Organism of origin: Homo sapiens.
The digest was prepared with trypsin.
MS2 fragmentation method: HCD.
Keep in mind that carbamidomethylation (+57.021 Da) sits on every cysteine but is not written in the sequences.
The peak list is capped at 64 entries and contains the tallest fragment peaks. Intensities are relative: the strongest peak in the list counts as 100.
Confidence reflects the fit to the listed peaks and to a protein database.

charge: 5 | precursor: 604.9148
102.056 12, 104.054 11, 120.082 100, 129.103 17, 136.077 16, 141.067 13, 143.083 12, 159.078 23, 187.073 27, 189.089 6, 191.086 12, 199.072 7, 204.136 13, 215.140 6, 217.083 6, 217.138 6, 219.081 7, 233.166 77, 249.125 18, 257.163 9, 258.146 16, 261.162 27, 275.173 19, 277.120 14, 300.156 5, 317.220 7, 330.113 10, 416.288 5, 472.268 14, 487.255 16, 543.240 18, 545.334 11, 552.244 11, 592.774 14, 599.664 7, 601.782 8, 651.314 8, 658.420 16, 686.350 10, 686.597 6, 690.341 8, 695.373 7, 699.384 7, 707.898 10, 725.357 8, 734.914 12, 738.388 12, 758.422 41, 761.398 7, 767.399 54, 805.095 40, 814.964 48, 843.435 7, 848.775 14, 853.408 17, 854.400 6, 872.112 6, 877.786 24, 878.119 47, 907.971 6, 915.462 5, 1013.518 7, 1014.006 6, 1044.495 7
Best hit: LFESMLSECRDAIQVVREELKPDQK - 90%
Theoretical neutral mass: 3019.5107 Da; From protein: Signal recognition particle subunit SRP68 (SRP68, Q9UHB9); Residues whose order the peaks leave open: L1-F2, E3-S4, C9-I13, Q14-K21, Q24-K25
Assignments: 102.056 E immonium, 104.054 M immonium, 120.082 F immonium, 129.103 y1-18, 159.078 DA-28 internal, 187.073 DA internal, 189.089 ES-28 internal, 191.086 SM-28 internal, 199.072 ES-18 internal, 217.083 ES internal, 219.081 SM internal, 233.166 a2, 249.125 FE-28 internal, 257.163 y2-18, 258.146 y2-17, 261.162 b2, 275.173 y2, 277.120 FE internal, 300.156 DAI internal, 487.255 y4, 695.373 y17^3+, 734.914 y12^2+, 738.388 y18^3+, 767.399 y19^3+, 805.095 y20^3+, 848.775 y21^3+, 877.786 b22^3+, 878.119 b22^3+ isotope